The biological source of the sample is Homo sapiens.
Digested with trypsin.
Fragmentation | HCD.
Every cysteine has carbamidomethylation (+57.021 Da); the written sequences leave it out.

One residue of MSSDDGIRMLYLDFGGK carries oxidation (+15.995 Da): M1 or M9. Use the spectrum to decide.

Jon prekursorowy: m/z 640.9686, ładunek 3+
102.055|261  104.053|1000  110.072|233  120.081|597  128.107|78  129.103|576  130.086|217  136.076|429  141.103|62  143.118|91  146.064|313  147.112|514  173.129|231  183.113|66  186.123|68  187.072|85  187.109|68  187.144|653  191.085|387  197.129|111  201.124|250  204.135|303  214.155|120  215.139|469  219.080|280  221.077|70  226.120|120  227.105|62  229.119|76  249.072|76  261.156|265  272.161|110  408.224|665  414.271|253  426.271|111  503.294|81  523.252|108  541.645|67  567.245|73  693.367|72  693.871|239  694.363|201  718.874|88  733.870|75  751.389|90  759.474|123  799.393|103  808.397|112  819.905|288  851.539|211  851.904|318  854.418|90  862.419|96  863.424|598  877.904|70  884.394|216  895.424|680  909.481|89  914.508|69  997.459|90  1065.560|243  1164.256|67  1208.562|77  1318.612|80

On the basis of b2 at 219.080, y15^2+ at 851.904 and y16^2+ at 895.424, the site that fits is M9, not M1. The modification resides on M9; written in full, MSSDDGIRM[Oxidation]LYLDFGGK.

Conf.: 99%
Explained peaks:
* 104.05 = M immonium
* 895.42 = y16^2+
* 408.22 = y4
* 863.42 = y16-CH4SO^2+
* 120.08 = F immonium
* 129.10 = y1-H2O
* 147.11 = y1
* 136.08 = Y immonium
* 191.09 = a2
* 851.90 = y15^2+
* 204.14 = y2
* 819.91 = y15-CH4SO^2+
* 219.08 = b2
* 261.16 = y3
* 201.12 = int. LD-CO
* 130.09 = y1-NH3
* 808.40 = y14^2+
* 523.25 = y5
* 799.39 = y7
* 229.12 = int. LD
* 693.37 = y12^2+
* 187.11 = y2-NH3
* 186.12 = y2-H2O